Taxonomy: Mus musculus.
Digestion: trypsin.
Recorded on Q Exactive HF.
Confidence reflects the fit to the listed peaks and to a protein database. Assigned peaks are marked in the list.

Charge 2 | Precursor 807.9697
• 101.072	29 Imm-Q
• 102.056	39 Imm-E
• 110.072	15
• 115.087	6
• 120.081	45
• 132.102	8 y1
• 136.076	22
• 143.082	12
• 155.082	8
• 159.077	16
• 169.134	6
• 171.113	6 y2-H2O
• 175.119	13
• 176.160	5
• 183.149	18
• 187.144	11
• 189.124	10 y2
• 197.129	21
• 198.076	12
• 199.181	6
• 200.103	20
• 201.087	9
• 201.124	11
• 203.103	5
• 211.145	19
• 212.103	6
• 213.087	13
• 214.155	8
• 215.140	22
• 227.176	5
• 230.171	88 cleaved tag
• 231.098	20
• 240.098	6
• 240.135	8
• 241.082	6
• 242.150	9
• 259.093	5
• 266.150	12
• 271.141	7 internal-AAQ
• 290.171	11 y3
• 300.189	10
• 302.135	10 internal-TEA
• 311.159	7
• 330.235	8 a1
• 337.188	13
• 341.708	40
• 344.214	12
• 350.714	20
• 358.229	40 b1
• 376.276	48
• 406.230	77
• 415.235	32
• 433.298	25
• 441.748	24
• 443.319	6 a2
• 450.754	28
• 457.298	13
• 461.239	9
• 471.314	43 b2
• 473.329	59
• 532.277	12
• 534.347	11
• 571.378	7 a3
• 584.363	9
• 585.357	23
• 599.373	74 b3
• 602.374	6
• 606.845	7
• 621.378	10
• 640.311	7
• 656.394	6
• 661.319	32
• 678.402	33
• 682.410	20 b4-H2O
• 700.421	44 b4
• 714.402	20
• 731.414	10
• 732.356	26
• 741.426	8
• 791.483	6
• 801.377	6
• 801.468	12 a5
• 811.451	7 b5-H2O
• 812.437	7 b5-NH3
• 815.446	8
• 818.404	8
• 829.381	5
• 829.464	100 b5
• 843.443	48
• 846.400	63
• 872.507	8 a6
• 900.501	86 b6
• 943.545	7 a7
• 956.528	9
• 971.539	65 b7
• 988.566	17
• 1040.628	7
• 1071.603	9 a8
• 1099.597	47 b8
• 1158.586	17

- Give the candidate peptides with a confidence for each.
  (+229.16)-QIQTEAAQLLTGL
Conf.: almost certain, 99%
Further peaks fit a co-eluting peptide: (+229.16)-NLQEEISDLTEQLGSTGK(+229.16) [z=3] - y1 376.28, y2 433.30, b2 457.30, y3 534.35, b3 585.36, y4 621.38, y5 678.40, b4 714.40, y6 791.48, b5 843.44, b6 956.53, b8 1158.59